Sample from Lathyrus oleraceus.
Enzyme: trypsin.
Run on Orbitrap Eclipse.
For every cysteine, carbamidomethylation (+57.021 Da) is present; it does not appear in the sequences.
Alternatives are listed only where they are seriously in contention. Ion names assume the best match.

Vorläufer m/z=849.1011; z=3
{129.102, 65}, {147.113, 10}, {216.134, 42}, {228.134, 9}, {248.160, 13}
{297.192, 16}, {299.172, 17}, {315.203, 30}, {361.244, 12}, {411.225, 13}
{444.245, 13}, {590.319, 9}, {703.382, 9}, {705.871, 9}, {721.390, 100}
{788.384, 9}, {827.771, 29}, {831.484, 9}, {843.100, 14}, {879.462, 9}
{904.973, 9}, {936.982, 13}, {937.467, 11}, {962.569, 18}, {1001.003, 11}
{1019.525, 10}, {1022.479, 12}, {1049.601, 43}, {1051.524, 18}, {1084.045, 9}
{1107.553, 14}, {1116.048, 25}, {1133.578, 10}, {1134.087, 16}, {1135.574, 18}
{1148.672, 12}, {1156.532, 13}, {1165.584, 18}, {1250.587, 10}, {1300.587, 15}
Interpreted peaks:
147.113: y1 +K
248.160: y2 +T
411.225: y3 +Y
721.390: y7
962.569: y9 +LK
1049.601: y10 +S
1148.672: y11 +V
705.871: y13++ +DM[Oxidation]
879.462: y16++ +SFL
936.982: y17++ +D
1001.003: y18++ +Q
1051.524: y19++ +T
1116.048: y20++ +E
1165.584: y21++ +V
216.134: b2 +SK
315.203: b3 +V
444.245: b4 +E
788.384: b7 +TQD
1022.479: b9 +SF
1135.574: b10 +L
1250.587: b11 +D
129.102: y1-H2O
703.382: y7-H2O
904.973: y17-CH4SO++
1019.525: y19-CH4SO++
1084.045: y20-CH4SO++
1133.578: y21-CH4SO++
297.192: b3-H2O
827.771: precursor-CH4SO+++
843.100: precursor-H2O+++
1134.087: y21-CH4SO++ isotope
Call: SKVETQDSFLDM[Oxidation]VSLKPGGVYTK - 0.99
Mass error: +1.3 ppm